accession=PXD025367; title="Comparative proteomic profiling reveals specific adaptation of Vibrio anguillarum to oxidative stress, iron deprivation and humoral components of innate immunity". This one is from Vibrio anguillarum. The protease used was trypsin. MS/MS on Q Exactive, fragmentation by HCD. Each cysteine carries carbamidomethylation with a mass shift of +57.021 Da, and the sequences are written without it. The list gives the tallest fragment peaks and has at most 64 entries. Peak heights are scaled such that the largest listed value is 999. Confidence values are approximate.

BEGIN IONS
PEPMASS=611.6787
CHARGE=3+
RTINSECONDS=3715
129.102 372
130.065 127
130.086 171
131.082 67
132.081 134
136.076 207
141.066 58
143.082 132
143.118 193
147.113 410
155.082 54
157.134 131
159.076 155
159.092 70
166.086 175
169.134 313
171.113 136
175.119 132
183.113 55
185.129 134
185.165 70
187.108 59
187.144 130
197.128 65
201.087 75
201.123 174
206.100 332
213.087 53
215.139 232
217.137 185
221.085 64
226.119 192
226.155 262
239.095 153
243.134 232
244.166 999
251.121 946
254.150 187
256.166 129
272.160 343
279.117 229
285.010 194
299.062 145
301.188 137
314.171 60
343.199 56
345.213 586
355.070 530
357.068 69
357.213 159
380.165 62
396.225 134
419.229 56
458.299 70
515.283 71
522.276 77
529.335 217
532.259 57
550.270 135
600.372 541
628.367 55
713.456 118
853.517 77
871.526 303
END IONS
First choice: MFTGIIEAVGTLAAITPK
Confidence in the match: almost certain
Runners-up: none
Modified residues: none | Theoretical neutral mass: 1832.0118 Da | Error: +1.4 ppm | Matched intensity: 68% | Neutral mass: 1832.014 Da
Peaks accounted for: y(1)-H2O (129.102), y(1)-NH3 (130.086), int. TG-CO (131.082), int. TG-H2O (141.066), int. AA (143.082), int. GI-CO (143.118), y(1) (147.113), int. LA-CO (157.134), int. TG (159.076), int. GI (171.113), int. LA (185.129), int. TL-CO (187.144), int. TL-H2O (197.128), int. EA (201.087), int. TL (215.139), y(2)-H2O (226.155), int. IE (243.134), y(2) (244.166), a(2) (251.121), int. TGI-H2O (254.150), y(5)-H2O 2+ (256.166), int. TGI (272.160), b(2) (279.117), int. IEA (314.171), int. GTLA (343.199), y(3) (345.213), int. TLAA (357.213), b(3) (380.165), int. FTGI (419.229), y(4) (458.299), a(5) (522.276), y(5) (529.335), b(5)-H2O (532.259), b(5) (550.270), y(6) (600.372), y(7) (713.456), y(9)-H2O (853.517), y(9) (871.526)